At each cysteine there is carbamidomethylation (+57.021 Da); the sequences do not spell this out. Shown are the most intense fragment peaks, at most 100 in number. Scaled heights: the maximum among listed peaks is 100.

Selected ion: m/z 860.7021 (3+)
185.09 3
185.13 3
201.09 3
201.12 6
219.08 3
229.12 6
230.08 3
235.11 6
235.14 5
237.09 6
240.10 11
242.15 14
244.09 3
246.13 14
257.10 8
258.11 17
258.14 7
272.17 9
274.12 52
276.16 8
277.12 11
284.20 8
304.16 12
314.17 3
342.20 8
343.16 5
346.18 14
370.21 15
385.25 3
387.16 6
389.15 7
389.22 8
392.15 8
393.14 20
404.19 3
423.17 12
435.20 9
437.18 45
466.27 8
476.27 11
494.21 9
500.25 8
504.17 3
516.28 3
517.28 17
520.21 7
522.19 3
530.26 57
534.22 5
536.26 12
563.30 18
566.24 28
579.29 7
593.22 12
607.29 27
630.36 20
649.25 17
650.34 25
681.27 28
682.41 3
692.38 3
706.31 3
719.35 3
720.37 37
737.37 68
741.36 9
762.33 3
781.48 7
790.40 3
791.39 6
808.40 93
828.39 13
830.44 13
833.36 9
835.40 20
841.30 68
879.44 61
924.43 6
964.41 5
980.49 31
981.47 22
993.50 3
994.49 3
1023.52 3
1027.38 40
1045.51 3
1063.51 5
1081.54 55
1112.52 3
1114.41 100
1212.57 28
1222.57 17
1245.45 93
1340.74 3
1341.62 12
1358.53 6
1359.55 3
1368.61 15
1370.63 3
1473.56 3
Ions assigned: b2+ (242.15); y2+ (304.16); IAE internal (314.17); NDI internal (343.16); b3+ (370.21); YND internal (393.14); QQF internal (404.19); y3+ (435.20); b4-NH3+ (500.25); b4+ (517.28); EYND internal (522.19); y4+ (566.24); b5+ (630.36); y5+ (681.27); b7+ (830.44); y6+ (841.30); b8+ (993.50); y7+ (1027.38); y8+ (1114.41); b10+ (1222.57); y9+ (1245.45); y10+ (1358.53); y11+ (1473.56)
Best hit: LQQFIAEYNDIMSWCDMMER (prob. 0.99)
Elemental formula: C111H166N28O35S4
Monoisotopic mass: 2579.0953 Da
Bond coverage: 16 of 19
From protein: Spectrin beta chain (NEMVEDRAFT_v1g165235, A7S1C0)
Protein's organism: Nematostella vectensis
Observed mass: 2579.084 Da

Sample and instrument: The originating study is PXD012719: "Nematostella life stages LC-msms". Sample organism: Nematostella vectensis. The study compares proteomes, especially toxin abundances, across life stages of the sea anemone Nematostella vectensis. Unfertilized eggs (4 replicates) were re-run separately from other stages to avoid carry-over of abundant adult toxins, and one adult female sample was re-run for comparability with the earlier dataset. For digestion, trypsin was used. The instrument in this experiment was Q Exactive. These are deconvoluted peaks, so an ion of higher charge, the precursor included, can appear at its 1+ m/z.